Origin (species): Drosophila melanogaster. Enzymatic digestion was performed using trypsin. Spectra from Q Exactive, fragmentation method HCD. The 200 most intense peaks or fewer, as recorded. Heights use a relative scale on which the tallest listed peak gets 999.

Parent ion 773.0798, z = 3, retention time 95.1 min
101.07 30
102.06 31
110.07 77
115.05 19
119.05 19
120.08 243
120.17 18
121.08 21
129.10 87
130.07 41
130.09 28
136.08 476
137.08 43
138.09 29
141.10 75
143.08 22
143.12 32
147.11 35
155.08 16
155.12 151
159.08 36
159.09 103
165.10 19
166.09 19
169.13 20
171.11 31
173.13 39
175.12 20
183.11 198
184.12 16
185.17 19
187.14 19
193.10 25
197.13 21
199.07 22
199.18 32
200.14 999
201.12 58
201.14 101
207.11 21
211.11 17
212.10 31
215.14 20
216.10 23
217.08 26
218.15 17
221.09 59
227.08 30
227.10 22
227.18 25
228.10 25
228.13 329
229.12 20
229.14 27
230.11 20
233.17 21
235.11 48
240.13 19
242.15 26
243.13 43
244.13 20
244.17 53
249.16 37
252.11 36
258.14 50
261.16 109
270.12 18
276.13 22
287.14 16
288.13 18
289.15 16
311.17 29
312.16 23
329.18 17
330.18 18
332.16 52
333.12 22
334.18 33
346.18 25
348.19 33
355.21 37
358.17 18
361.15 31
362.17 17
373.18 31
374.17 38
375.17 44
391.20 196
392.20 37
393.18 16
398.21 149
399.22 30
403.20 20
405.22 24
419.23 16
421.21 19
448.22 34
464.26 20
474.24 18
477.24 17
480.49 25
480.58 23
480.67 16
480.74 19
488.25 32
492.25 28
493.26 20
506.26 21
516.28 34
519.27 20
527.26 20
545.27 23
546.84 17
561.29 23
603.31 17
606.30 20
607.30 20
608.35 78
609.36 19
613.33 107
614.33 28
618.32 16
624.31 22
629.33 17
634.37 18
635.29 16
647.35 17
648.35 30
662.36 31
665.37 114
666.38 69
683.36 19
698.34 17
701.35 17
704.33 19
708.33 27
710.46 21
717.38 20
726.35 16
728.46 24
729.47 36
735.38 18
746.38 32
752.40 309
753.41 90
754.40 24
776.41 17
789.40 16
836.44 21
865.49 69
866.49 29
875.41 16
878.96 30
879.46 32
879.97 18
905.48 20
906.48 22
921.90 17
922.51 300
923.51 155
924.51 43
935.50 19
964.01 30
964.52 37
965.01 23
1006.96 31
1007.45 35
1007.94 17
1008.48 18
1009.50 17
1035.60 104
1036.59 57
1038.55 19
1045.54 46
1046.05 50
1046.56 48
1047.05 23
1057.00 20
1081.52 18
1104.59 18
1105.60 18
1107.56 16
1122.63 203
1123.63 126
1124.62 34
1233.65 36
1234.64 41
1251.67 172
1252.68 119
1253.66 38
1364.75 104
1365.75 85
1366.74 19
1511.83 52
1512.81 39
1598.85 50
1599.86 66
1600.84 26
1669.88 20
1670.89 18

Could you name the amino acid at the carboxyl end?
Lysine [K].

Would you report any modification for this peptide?
No modification to report.

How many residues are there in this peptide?
Length: 22 residues.

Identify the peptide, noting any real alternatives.
NLYGLSASFLESLGISGPLHNK
How sure: very high, 99%
Other candidates: none found

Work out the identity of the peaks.
102.06 [imm E]; 110.07 [imm H]; 120.08 [imm F]; 121.08 [imm F isotope]; 129.10 [y1-H2O]; 130.09 [y1-NH3]; 136.08 [imm Y]; 137.08 [imm Y isotope]; 143.12 [GL-CO internal]; 147.11 [y1]; 155.08 [GP internal]; 159.08 [SA internal]; 171.11 [GL internal]; 173.13 [LS-CO internal]; 183.11 [LS-H2O internal]; 184.12 [LS-H2O internal isotope]; 193.10 [YG-CO internal]; 199.07 [ES-H2O internal]; 200.14 [a2]; 201.12 [LS internal]; 201.14 [a2 isotope]; 207.11 [SF-CO internal]; 211.11 [b2-NH3]; 215.14 [LE-CO internal]; 217.08 [ES internal]; 221.09 [YG internal]; 228.13 [b2]; 229.14 [b2 isotope]; 235.11 [SF internal]; 240.13 [GLS-H2O internal]; 243.13 [LE internal]; 244.13 [y2-NH3]; 252.11 [HN internal]; 258.14 [GLS internal]; 261.16 [y2]; 329.18 [GLSA internal]; 330.18 [SFL-H2O internal]; 334.18 [LYG internal]; 348.19 [SFL internal]; 373.18 [b3-H2O]; 374.17 [b3-NH3]; 391.20 [b3]; 392.20 [b3 isotope]; 393.18 [SASF internal]; 398.21 [y3]; 399.22 [y3 isotope]; 419.23 [ASFL internal]; 421.21 [YGLS internal]; 448.22 [b4]; 477.24 [SFLE internal]; 608.35 [y5]; 609.36 [y5 isotope]; 648.35 [b6]; 665.37 [y6]; 666.38 [y6 isotope]; 701.35 [b7-H2O]; 735.38 [y7-NH3]; 752.40 [y7]; 753.41 [y7 isotope]; 865.49 [y8]; 878.96 [y17(2+)]; 879.46 [y17(2+) isotope]; 879.97 [y17(2+) 2nd isotope]; 905.48 [y9-NH3]; 922.51 [y9]; 923.51 [y9 isotope]; 935.50 [y18(2+)]; 964.01 [y19(2+)]; 964.52 [y19(2+) isotope]; 965.01 [y19(2+) 2nd isotope]; 1035.60 [y10]; 1036.59 [y10 isotope]; 1045.54 [y20(2+)]; 1046.05 [y20(2+) isotope]; 1122.63 [y11]; 1123.63 [y11 isotope]; 1233.65 [y12-H2O]; 1234.64 [y12-NH3]; 1251.67 [y12]; 1252.68 [y12 isotope]; 1364.75 [y13]; 1365.75 [y13 isotope]; 1511.83 [y14]; 1598.85 [y15]; 1599.86 [y15 isotope]; 1669.88 [y16]; 1670.89 [y16 isotope]

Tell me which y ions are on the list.
y1, y2, y3, y5, y6, y7, y8, y9, y10, y11, y12, y13, y14, y15, y16, y17, y18, y19 and y20.

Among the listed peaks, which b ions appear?
b2, b3, b4 and b6.